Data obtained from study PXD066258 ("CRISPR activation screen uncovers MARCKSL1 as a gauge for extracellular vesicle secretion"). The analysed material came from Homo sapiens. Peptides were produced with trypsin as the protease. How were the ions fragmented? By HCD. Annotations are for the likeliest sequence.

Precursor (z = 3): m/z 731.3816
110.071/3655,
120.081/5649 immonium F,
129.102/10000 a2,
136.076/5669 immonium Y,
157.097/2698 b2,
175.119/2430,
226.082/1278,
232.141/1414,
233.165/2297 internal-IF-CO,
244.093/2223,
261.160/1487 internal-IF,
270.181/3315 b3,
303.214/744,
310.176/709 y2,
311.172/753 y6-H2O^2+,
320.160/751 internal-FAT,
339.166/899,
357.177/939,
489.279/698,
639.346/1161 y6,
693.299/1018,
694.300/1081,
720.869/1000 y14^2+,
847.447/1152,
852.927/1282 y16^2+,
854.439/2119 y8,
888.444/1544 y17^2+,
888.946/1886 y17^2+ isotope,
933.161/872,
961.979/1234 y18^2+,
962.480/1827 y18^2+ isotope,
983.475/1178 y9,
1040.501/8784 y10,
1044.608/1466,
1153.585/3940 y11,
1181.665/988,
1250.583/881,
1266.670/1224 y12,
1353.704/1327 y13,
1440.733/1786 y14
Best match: GVIFATYSSLIGESQSGGKYK (confidence 99%)
Elemental formula: C99H154N24O32
Theoretical neutral mass: 2191.1161 Da
Mass error: +3.1 ppm
Explained intensity: 75%
Protein: Protein strawberry notch homolog 1 (SBNO1, A3KN83)
Location: 395-415
Protein's organism: Homo sapiens
Residues the ladder does not order: G1-V2, T6-Y7, S14-Q15, S16-K19, Y20-K21